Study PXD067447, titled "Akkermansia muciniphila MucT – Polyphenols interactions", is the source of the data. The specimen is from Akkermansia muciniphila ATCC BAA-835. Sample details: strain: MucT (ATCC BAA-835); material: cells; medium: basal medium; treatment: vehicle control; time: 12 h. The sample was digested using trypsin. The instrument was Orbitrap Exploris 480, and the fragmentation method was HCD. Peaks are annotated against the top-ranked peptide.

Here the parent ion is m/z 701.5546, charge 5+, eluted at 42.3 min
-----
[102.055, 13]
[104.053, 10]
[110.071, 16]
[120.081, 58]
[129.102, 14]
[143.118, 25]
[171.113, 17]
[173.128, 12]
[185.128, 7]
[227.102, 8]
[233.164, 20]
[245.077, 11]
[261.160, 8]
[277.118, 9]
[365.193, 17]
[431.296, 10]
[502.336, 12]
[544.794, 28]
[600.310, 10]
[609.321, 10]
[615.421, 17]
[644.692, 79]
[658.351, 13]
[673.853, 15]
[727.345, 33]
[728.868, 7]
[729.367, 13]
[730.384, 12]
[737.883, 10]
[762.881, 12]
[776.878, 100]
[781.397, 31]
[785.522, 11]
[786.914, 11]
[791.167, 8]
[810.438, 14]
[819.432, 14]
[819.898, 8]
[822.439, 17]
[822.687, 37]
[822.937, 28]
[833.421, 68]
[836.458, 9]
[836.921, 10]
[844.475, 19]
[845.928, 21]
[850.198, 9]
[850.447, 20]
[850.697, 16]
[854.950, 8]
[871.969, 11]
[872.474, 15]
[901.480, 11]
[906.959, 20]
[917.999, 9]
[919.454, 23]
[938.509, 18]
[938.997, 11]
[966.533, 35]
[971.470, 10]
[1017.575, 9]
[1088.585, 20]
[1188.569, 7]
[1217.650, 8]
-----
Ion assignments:
mz,ion
431.296,y4+
502.336,y5+ +A
615.421,y6+ +L
785.522,y8+ +GI
1017.575,y10+ +CE
1217.650,y12+ +EA
673.853,y13++ +E
737.883,y14++ +Q
781.397,y15++ +S
845.928,y16++ +E
919.454,y17++ +F
365.193,b4+
129.102,y1-H2O+
728.868,y14-H2O++
729.367,y14-NH3++
836.921,y16-H2O++
102.055,immonium E
104.053,immonium M
110.071,immonium H
120.081,immonium F
Proposed sequence: AGVHPDMMSFRGPAVIFESQEEACEGILAGKVK (0.90)
Chemical formula: C153H243N41O47S3
Theoretical neutral mass: 3502.7047 Da
Protein match: Dihydroxy-acid dehydratase (ilvD, A0A6N2VJ01)
Protein positions: 429-461
Measured neutral mass: 3502.737 Da